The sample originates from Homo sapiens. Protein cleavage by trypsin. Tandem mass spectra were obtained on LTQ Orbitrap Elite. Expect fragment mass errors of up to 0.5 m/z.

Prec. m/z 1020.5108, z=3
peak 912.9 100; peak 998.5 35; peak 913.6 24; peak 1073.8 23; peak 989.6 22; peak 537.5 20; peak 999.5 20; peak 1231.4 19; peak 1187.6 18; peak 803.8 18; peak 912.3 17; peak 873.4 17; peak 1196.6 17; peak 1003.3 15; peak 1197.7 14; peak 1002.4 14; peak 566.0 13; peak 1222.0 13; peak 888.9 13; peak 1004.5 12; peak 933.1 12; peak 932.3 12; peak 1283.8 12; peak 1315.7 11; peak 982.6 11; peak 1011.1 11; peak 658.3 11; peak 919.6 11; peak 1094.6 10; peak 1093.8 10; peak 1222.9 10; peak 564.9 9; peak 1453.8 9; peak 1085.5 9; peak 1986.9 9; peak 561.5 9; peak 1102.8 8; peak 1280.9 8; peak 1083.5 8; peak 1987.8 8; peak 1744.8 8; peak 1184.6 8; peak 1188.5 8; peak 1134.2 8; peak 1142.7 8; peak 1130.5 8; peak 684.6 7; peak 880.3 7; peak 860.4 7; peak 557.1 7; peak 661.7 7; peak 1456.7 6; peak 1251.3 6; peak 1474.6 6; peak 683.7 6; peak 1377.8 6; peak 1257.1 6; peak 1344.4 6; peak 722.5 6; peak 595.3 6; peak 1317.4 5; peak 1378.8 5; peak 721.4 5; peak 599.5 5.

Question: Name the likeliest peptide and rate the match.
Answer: ELEQVC(+57.02)NPIISGLYQGAGGPGPGGFGAQGPK(+4.03)
Confidence in the match: firm, 99%
Alternative assignments: n/a

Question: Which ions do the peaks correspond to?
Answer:
- y12, 1073.8
- y12++, 537.5
- y26++, 1231.4
- y14, 1187.6
- y18++, 803.8
- b7, 873.4
- b10, 1196.6
- b10 13C, 1197.7
- y13++, 566.0
- y20++, 888.9
- y21++, 932.3
- b11, 1283.8
- y16, 1315.7
- y16++, 658.3
- y10, 919.6
- y24++, 1094.6
- b13, 1453.8
- b19, 1986.9
- y6, 561.5
- y27++, 1280.9
- b9, 1083.5
- b19 13C, 1987.8
- b15, 1744.8
- y14 13C, 1188.5
- y13, 1130.5
- y19++, 860.4
- y30-H2O++, 1456.7
- y17++, 722.5
- b5, 599.5

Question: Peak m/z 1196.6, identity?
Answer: m/z 1196.6 is due to b10, that is, the first 10 residues (ELEQVCNPII), charge 1+.

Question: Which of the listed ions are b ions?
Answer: b5, b7, b9, b10, b11, b13, b15 and b19.

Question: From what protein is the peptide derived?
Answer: Heat shock 70 kDa protein 1A (HSPA1A, P0DMV8), residues 598 to 628.